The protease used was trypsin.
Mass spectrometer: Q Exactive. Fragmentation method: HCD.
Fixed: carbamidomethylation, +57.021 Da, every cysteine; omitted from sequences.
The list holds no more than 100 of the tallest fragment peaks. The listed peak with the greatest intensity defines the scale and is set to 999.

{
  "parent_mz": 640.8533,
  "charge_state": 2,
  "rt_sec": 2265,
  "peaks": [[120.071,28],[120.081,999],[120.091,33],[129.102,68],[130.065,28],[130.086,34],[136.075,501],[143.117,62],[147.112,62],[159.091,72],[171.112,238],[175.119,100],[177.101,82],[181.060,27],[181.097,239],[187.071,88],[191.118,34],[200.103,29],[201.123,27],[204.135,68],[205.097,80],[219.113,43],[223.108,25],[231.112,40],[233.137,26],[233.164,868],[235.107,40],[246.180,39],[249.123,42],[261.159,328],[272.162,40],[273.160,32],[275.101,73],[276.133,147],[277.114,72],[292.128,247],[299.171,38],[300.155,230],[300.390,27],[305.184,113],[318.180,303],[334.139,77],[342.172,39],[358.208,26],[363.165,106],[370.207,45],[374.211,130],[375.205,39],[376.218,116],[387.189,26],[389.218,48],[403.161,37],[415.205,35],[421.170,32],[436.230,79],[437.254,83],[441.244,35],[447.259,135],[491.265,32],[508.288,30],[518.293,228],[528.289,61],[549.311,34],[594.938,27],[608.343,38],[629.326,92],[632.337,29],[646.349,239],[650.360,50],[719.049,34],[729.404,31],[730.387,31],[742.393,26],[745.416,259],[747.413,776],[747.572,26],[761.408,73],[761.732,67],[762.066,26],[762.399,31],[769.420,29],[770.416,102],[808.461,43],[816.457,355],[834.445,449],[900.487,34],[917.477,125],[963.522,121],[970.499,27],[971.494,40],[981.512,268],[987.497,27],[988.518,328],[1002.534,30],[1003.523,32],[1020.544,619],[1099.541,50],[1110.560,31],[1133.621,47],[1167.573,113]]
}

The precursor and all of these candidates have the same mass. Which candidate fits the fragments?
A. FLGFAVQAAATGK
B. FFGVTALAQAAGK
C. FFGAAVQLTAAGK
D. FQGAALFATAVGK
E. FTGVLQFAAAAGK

Which one? A, FLGFAVQAAATGK. Matched fragment ions of the b and y series: 15 for A, 4 for B, 5 for C, 4 for D and 7 for E.

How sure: 99%
Ions assigned:
120.081 imm(F)
129.102 y1-H2O
130.086 y1-NH3
143.117 int LG-CO
147.112 y1
171.112 int LG
177.101 int GF-CO
191.118 int FA-CO
200.103 int QA
204.135 y2
205.097 int GF
219.113 int FA
233.164 a2
261.159 b2
276.133 int GFA
299.171 int AVQ
305.184 y3
318.180 b3
358.208 y4-H2O
370.207 int AVQA
375.205 int GFAV
376.218 y4
389.218 int LGFA
447.259 y5
518.293 y6
629.326 y7-NH3
632.337 precursor-NH3^2
646.349 y7
745.416 y8
816.457 y9
834.445 b8
963.522 y10
1002.534 y11-H2O
1003.523 y11-NH3
1020.544 y11
1133.621 y12